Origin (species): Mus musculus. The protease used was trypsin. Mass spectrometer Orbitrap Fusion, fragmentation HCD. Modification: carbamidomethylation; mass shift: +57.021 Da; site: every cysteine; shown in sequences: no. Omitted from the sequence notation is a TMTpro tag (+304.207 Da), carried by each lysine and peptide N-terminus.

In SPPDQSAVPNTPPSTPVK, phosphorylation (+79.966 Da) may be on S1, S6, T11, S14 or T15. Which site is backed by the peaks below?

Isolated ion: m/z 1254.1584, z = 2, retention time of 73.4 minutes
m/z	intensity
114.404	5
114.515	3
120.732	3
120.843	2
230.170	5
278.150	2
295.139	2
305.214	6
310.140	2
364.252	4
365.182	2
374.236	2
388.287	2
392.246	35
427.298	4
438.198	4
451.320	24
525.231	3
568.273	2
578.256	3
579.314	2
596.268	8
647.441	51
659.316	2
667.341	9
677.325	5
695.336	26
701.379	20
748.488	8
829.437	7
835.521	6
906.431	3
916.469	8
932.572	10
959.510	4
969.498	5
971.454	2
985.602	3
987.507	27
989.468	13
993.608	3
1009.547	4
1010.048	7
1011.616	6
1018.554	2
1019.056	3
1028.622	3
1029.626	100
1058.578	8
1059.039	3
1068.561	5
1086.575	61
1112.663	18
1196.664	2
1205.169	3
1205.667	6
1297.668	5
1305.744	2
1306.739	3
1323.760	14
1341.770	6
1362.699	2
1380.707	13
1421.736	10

Modification site T11, peptide SPPDQSAVPNT[+79.9663]PPSTPVK. The modification must be on T11, not on S14, to fit y5 at 835.521, y6 at 932.572 and y7 at 1029.626. On the basis of y4 at 748.488, y6 at 932.572 and y7 at 1029.626, the site that fits is T11, not T15. There is a fit between b7 at 987.507, b8 at 1086.575 and y10 at 1421.736 and T11, and none between b7 at 987.507, b8 at 1086.575 and y10 at 1421.736 and S6.

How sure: 0.99
Peak annotations: tag ion = 305.21, internal PPD = 310.14, a1 = 364.25, b1 = 392.25, internal PPDQ = 438.20, y1 = 451.32, internal PPDQS = 525.23, internal PPSTPV = 579.31, internal PPDQSA = 596.27, y3 = 647.44, b4 = 701.38, y4 = 748.49, b5 = 829.44, y5 = 835.52, b6 = 916.47, y6 = 932.57, a7 = 959.51, b7-H2O = 969.50, b7 = 987.51, y17-H3PO4++ = 1009.55, y17-H3PO4++ M+1 = 1010.05, y7-H2O = 1011.62, y7 = 1029.63, a8 = 1058.58, b8-H2O = 1068.56, b8 = 1086.58, y8-H3PO4 = 1112.66, p-H3PO4++ = 1205.17, p-H3PO4++ M+1 = 1205.67, b10 = 1297.67, y10-H3PO4 = 1323.76, b11-H3PO4 = 1380.71, y10 = 1421.74